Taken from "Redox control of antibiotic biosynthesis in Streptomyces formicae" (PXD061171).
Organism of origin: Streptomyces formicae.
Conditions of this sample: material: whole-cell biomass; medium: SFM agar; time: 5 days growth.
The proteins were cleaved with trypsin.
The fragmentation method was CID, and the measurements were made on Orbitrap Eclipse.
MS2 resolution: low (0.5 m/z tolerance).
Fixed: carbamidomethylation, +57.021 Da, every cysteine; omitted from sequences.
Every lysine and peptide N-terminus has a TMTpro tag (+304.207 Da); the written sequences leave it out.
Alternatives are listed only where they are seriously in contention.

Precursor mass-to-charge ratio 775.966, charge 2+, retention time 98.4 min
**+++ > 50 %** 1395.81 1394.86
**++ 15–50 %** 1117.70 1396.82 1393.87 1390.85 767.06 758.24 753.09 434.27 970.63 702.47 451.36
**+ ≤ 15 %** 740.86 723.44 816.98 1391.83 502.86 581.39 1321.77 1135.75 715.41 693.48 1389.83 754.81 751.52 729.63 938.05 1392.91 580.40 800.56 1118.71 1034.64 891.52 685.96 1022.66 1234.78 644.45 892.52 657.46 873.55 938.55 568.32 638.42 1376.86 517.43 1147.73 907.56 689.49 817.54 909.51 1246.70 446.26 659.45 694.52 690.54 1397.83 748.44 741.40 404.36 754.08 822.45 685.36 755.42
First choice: EFGLASLIVAAR
Assignment confidence: 0.99
PTMs: only the fixed ones; Bond coverage: 10 of 11; From protein: Butyryl-CoA dehydrogenase (KY5_3581c, A0A291QA75); Protein's organism: Streptomyces formicae
Fragment assignments: 1117.70 -> y11+, 767.06 -> precursor-H2O++, 434.27 -> b1+, 970.63 -> y10+, 723.44 -> a4+, 581.39 -> b2+, 1135.75 -> b8+, 751.52 -> b4+, 729.63 -> y7+, 800.56 -> y8+, 1118.71 -> y11+ 13C, 891.52 -> b6-H2O+, 1022.66 -> b7+, 1234.78 -> b9+, 638.42 -> b3+, 1376.86 -> b11+, 909.51 -> b6+, 822.45 -> b5+